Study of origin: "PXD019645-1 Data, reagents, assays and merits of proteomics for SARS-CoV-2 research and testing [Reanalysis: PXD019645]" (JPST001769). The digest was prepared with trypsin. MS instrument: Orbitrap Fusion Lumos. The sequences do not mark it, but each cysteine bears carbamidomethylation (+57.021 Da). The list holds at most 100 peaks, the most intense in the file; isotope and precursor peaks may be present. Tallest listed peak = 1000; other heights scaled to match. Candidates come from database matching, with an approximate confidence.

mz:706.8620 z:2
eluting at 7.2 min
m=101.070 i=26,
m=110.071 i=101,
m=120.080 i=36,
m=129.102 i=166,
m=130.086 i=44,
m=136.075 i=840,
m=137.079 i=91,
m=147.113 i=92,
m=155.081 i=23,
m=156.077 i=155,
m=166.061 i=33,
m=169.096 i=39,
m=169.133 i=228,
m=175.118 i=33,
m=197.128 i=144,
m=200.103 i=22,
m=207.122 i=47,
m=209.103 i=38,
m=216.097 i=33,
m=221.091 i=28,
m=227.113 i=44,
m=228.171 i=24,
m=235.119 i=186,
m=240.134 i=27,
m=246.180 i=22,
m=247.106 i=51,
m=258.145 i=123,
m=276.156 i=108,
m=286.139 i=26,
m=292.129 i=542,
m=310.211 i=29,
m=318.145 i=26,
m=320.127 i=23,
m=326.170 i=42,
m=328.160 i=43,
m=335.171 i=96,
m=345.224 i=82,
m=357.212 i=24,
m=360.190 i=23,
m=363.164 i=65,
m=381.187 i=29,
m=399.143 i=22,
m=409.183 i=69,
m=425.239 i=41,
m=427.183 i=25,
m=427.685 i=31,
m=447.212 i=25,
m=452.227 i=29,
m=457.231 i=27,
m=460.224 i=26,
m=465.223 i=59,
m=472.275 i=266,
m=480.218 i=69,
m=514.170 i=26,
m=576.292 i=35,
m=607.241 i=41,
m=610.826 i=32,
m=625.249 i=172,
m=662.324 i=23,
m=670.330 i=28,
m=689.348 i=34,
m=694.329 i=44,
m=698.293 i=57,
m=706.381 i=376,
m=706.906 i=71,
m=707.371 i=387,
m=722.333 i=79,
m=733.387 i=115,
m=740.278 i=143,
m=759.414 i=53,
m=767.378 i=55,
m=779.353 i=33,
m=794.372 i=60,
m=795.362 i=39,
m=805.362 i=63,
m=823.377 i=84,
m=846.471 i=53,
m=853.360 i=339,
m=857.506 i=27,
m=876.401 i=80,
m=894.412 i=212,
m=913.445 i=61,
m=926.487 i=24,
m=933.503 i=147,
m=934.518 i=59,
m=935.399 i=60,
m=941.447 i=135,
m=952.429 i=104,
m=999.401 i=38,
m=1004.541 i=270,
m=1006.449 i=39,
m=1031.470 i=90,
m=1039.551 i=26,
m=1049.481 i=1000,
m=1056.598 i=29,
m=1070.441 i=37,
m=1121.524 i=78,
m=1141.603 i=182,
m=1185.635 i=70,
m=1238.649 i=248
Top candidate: SSPHASLGGFPVEK, almost certain
Modified residues: none
Elemental formula: C63H97N17O20
Calculated monoisotopic mass: 1411.7096 Da
Intensity explained: 25%
Cleavages seen: 10 of 13
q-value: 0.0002
Neutral mass: 1411.709 Da
Stretches of unproven order: P11-V12
Matched peaks: 147.113 y1, 276.156 y2, 472.275 y4, 733.387 y7, 846.471 y8, 933.503 y9, 1004.541 y10, 1141.603 y11, 1238.649 y12, 409.183 b4, 480.218 b5, 794.372 b9, 941.447 b10, 129.102 y1-18, 130.086 y1-17, 258.145 y2-18, 357.212 y3-18, 610.826 y12-18^2, 662.324 b7-18, 381.187 a4, 452.227 a5, 913.445 a10, 326.170 internal-PVE, 110.071 imm H, 120.080 imm F